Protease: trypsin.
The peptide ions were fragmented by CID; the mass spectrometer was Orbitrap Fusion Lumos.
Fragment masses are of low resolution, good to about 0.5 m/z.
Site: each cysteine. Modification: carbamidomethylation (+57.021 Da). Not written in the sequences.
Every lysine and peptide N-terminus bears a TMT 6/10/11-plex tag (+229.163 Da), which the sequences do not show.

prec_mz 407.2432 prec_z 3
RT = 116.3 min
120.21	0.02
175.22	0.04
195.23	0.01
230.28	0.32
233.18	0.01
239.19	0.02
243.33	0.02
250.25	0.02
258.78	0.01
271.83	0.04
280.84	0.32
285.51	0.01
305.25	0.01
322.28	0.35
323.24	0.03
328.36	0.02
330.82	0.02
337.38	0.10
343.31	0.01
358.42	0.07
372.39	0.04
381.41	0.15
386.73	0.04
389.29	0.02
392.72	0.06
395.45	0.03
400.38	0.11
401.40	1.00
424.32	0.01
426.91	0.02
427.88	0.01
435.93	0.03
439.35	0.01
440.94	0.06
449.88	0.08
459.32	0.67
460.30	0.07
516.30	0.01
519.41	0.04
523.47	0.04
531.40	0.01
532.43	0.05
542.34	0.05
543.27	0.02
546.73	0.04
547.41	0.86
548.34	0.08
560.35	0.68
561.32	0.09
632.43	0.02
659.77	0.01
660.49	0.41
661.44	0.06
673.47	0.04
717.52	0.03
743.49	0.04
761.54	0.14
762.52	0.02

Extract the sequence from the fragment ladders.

From precursor m/z 407.2432 and charge 3+, the neutral mass comes to 1218.708 Da.

Beginning at water plus a proton (19.018), read the y ions from the C-terminus:
y1 175.22: +156.20 = R
y2 322.28: +147.06 = F
y3 459.32: +137.04 = H
y4 560.35: +101.03 = T
y5 673.47: +113.12 = L/I
Difference between MH+ and the last y ion: 546.25 = possibly M + W, after taking off the terminal +229.16

b series (read from the N-terminus; start 1.007, a proton):
b2 400.38: +399.37 = possibly A + V, or G + L/I, after taking off the terminal +229.16
b3 547.41: +147.03 = F
b4 660.49: +113.08 = L/I
b5 761.54: +101.05 = T
Interval from the last b ion to the full peptide (MH+ less H2O): 440.16 = a gap, not read here

That gives <gap 399.37>FLTHFR; these steps do not settle the rest. L stands for leucine or isoleucine, which have the same mass.

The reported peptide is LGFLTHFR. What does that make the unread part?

Gap 399.37 -> [+229.1629]-LG (399.268)
Peptide mass: 1218.708 Da (calculated).

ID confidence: very strong, 99%
Assignments: 175.22 y1; 322.28 y2; 459.32 y3; 230.28 y3(2+); 560.35 y4; 280.84 y4(2+); 673.47 y5; 337.38 y5(2+); 400.38 b2; 547.41 b3; 660.49 b4; 761.54 b5; 381.41 b5(2+); 449.88 b6(2+); 523.47 b7(2+); 542.34 y4-H2O; 743.49 b5-H2O; 519.41 a3; 401.40 prec-H2O(3+); 120.21 imm F; 460.30 y3+i; 543.27 y4-H2O+i; 548.34 b3+i; 561.32 y4+i; 661.44 b4+i; 762.52 b5+i